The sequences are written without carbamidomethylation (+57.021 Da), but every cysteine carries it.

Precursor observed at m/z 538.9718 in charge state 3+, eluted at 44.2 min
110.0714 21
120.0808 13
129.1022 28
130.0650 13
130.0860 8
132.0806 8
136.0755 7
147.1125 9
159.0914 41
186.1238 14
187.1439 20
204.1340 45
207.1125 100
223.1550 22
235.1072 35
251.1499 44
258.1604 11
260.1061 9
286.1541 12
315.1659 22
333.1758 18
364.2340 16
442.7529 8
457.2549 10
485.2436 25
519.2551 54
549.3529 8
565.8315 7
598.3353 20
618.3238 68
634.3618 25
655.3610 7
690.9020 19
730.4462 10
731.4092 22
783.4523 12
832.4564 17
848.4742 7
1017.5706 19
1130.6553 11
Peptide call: SFLHIGKTIVWEGK (0.99)
Formula: C77H119N19O19
Calculated mass: 1613.8930 Da
Precursor error: +0.4 ppm
Bond coverage: 12 of 13
Protein match: GDP-mannose 4,6 dehydratase (GMDS, O60547)
Residues: 288-301
Measured neutral mass: 1613.894 Da
Stretches of unproven order: S1-F2
What each peak is: 207.1125 a2, 618.3238 y5, 519.2551 y4, 204.1340 y2, 251.1499 internal LH, 159.0914 imm. W, 235.1072 b2, 129.1022 y1-H2O, 634.3618 y11(2+), 731.4092 y6, 315.1659 y3-H2O, 223.1550 internal LH-CO, 110.0714 imm. H, 598.3353 b5, 1017.5706 y9, 690.9020 y12(2+), 333.1758 y3, 832.4564 y7, 364.2340 internal LHI, 186.1238 y2-H2O, 120.0808 imm. F, 286.1541 internal VW, 783.4523 b7, 258.1604 internal VW-CO, 1130.6553 y10, 147.1125 y1, 442.7529 b8(2+), 130.0860 y1-NH3, 655.3610 b6, 565.8315 y10(2+)

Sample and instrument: The biological source of the sample is Homo sapiens. enzyme=trypsin. How were the ions fragmented? By HCD.